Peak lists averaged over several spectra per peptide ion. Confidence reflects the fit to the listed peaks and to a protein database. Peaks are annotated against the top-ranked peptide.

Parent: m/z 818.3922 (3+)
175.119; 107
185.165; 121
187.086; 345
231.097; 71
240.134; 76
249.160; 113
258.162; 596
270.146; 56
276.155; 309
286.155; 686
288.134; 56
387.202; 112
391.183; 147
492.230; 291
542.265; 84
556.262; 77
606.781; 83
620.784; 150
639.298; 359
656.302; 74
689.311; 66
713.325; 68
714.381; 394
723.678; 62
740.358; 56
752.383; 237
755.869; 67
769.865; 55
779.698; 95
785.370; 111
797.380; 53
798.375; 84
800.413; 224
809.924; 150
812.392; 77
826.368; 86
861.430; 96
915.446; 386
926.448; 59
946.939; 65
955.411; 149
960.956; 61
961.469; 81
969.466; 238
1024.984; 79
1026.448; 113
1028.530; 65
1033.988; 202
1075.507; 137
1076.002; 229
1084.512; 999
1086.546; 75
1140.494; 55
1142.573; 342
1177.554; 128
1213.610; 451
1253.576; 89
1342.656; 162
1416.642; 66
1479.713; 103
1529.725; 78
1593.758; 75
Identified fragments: 1084.512 -> y19++ | 286.155 -> b2+ | 258.162 -> a2+ | 1213.610 -> y11+ | 915.446 -> y7+ | 639.298 -> y5+ | 1142.573 -> y10+ | 276.155 -> y2+ | 492.230 -> y4+ | 969.466 -> y17++ | 752.383 -> y6+ | 1076.002 -> y19-NH3++ | 1033.988 -> y18++ | 1342.656 -> y12+ | 620.784 -> b10++ | 391.183 -> y3+ | 1075.507 -> y19-H2O++ | 1177.554 -> y20++ | 387.202 -> b3+ | 785.370 -> y20+++ | 1479.713 -> y13+ | 861.430 -> y15++ | 961.469 -> y17-NH3++ M+1 | 1024.984 -> y18-H2O++ | 812.392 -> precursor-H2O+++ | 556.262 -> b9++ | 1593.758 -> y14+ | 656.302 -> b11++ | 231.097 -> internal TE | 713.325 -> b13++ | 1028.530 -> y8+ | 960.956 -> y17-NH3++ | 740.358 -> y13++ | 288.134 -> internal WT | 769.865 -> b14++ | 797.380 -> y14++
Top hit: VWTESEKNHEAGGIYLFTDEK, probability 99%
Calculated mass: 2452.1547 Da
Matched intensity: 71%
Taxon: Escherichia coli

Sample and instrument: Sample source (organism): Escherichia coli. Fragment ions were generated by HCD.